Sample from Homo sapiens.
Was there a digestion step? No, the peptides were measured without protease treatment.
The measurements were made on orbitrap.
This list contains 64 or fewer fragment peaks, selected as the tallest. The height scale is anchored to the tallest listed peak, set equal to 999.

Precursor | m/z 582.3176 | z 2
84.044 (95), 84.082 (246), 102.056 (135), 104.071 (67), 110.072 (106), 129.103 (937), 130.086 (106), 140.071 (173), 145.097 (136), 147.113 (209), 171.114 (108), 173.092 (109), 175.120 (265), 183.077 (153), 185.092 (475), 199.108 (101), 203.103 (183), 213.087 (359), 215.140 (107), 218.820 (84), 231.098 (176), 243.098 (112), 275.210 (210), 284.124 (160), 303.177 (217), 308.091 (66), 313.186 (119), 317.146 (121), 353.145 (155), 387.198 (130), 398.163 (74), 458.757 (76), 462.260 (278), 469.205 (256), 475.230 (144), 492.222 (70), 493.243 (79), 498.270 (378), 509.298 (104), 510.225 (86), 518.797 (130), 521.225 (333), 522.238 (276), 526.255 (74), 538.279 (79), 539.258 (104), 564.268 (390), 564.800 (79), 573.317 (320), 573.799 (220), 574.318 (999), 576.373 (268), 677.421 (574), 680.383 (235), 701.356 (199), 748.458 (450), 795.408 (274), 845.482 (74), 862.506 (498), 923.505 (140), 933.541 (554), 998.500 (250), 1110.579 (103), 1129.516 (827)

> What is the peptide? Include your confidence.
ETANATSTLKK
Probability: 99%

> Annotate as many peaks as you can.
mz,ion
84.044,Imm-E-18
84.082,Imm-K-17
102.056,a1
129.103,y1-18
130.086,y1-17
147.113,y1
203.103,a2
213.087,b2-18
231.098,b2
275.210,y2
284.124,b3-18
398.163,b4-18
458.757,y9-17(2+)
469.205,b5-18
573.317,precursor-18(2+)
573.799,precursor-17(2+)
576.373,y5
677.421,y6
748.458,y7
845.482,y8-17
862.506,y8
933.541,y9